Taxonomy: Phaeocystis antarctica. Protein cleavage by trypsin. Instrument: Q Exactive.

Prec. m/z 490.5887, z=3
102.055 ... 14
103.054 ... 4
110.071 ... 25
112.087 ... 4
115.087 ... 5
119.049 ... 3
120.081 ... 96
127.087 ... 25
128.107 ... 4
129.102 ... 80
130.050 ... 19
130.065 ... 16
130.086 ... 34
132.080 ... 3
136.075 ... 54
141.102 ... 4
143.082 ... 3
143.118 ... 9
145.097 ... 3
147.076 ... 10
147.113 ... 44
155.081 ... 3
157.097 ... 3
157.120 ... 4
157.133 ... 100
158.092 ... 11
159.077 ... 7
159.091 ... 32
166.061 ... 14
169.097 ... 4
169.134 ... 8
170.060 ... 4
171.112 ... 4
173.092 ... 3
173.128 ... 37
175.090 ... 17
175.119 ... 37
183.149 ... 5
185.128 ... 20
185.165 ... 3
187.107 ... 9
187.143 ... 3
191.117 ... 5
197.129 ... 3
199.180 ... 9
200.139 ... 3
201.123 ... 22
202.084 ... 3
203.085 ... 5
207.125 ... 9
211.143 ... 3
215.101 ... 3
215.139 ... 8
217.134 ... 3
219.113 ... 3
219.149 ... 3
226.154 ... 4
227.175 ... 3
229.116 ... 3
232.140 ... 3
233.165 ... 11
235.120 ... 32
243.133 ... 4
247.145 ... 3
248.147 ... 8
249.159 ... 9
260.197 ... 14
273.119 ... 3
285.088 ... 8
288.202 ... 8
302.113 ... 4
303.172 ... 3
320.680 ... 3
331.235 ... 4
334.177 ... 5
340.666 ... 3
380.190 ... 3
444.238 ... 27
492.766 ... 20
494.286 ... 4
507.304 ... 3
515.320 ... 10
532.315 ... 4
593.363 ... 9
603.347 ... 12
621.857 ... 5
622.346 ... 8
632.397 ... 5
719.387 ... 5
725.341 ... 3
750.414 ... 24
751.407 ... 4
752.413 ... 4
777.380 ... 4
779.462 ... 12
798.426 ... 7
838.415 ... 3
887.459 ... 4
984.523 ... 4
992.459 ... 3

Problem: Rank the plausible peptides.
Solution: AIWDPHFGQSAIK (confidence 0.99)

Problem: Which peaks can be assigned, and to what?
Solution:
a2 157.133
immonium F 120.081
y1-H2O 129.102
y1 147.113
y1-NH3 130.086
immonium W 159.091
internal PH 235.120
y8^2+ 444.238
immonium H 110.071
y7 750.414
y4-NH3^2+ 201.123
y9^2+ 492.766
b2 185.128
y2 260.197
y6 603.347
internal PH-CO 207.125
internal SA 159.077
internal WD 302.113
y3 331.235
y9 984.523
internal GQS 273.119

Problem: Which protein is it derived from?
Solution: Photosystem I P700 chlorophyll a apoprotein A2 (psaB, G9FI91), residues 90 to 102.

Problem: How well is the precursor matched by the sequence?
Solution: Against the calculated m/z of 490.5894, the error is -1.4 ppm.

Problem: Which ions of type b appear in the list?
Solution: b2.

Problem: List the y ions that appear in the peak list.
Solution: y1, y2, y3, y6, y7, y8 and y9.